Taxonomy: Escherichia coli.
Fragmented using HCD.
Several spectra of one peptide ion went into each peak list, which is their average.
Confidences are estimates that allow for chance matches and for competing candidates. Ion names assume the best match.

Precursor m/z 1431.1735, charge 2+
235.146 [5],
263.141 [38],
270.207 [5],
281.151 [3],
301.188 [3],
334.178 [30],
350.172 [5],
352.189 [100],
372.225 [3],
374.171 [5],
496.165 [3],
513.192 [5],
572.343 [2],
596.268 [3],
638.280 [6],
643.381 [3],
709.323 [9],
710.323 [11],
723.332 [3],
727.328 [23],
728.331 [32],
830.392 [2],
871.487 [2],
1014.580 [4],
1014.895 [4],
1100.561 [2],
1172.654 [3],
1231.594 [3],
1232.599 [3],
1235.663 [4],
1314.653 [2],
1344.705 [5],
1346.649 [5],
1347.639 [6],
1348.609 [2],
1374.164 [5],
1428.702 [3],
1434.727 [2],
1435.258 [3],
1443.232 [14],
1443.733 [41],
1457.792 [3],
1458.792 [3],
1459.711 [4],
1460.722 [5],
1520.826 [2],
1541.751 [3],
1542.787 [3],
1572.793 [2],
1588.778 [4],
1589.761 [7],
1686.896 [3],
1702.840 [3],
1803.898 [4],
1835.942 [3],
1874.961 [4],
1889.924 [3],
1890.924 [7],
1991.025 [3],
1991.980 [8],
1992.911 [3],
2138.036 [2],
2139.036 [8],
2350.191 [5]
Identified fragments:
mz,ion
301.188,y3 +GPK
372.225,y4 +A
572.343,y6 +SL
643.381,y7 +A
871.487,y9 +VE
1232.599,y12 +MN[+0.9840]D
1347.639,y13 +D
1460.722,y14 +L
1589.761,y15 +E
1702.840,y16 +L
1803.898,y17 +T
1890.924,y18 +S
1991.980,y19 +T
2139.036,y20 +F
1374.164,y26²⁺
513.192,b5
723.332,b7 +PI
1443.733,y14-NH3
496.165,b5-NH3
Candidate peptides:
* NPGDEPIFTSTLELDMN[+0.9840]DVEASLAGPK, probability 0.99
Modified residues: deamidation on N17
Theoretical neutral mass: 2860.3324 Da
Share of listed intensity explained: 24%
Bonds covered: 16 of 26
Protein: Aconitate hydratase A (acnA, P25516)
Protein positions: 352-378
Taxon: Escherichia coli
Residues whose order the peaks leave open: P2-E5, P6-I7, M16-D18, V19-E20, S22-L23, G25-K27